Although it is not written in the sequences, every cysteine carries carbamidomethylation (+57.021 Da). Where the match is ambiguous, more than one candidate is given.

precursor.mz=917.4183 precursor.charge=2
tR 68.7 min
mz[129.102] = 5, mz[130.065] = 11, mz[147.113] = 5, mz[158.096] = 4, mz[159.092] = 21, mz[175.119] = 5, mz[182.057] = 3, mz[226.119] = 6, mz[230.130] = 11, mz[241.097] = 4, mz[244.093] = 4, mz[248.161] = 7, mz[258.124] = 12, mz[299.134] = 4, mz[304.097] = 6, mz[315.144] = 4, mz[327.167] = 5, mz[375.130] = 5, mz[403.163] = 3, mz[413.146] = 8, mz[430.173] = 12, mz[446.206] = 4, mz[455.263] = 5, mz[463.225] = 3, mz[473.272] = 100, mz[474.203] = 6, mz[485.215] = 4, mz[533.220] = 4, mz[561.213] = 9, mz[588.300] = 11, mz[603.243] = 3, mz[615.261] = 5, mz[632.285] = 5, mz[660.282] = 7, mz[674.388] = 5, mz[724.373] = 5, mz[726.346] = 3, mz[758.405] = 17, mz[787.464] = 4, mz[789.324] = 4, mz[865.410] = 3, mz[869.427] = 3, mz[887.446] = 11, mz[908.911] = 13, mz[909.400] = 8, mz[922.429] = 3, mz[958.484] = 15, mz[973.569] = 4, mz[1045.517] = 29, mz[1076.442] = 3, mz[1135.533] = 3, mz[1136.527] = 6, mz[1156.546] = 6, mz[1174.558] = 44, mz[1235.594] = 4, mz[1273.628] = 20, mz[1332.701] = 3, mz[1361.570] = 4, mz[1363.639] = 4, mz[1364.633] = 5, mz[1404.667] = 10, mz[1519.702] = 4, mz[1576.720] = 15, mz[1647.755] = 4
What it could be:
1. WAGDMVESAEGLDPQTK	very high
Modified residues: none | Share of listed intensity explained: 77% | Bond coverage: 14 of 16 | Protein: Class I poly(R)-hydroxyalkanoic acid synthase (phaC, A0ABX6EGK6) | Observed mass: 1832.822 Da
Peak annotations:
| m/z | ion |
|---|---|
| 129.102 | y1-H2O |
| 147.113 | y1 |
| 159.092 | Imm-W |
| 226.119 | PQ internal |
| 230.130 | a2 |
| 244.093 | AGD internal |
| 248.161 | y2 |
| 258.124 | b2 |
| 304.097 | GDM internal |
| 315.144 | b3 |
| 327.167 | PQT internal |
| 403.163 | GDMV internal |
| 430.173 | b4 |
| 455.263 | y4-H2O |
| 473.272 | y4 |
| 533.220 | a5 |
| 561.213 | b5 |
| 588.300 | y5 |
| 632.285 | a6 |
| 660.282 | b6 |
| 758.405 | y7 |
| 789.324 | b7 |
| 887.446 | y8 |
| 908.911 | parent-NH3++ |
| 958.484 | y9 |
| 1045.517 | y10 |
| 1076.442 | b10 |
| 1156.546 | y11-H2O |
| 1174.558 | y11 |
| 1273.628 | y12 |
| 1361.570 | b13 |
| 1404.667 | y13 |
| 1519.702 | y14 |
| 1576.720 | y15 |
| 1647.755 | y16 |

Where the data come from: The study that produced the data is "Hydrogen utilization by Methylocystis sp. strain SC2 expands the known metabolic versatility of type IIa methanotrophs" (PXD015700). Organism of origin: Methylocystis hydrogenophila. Experimental condition: strain: SC2; material: cells. Proteins were cut into peptides with trypsin. Tandem mass spectra were obtained on Q Exactive.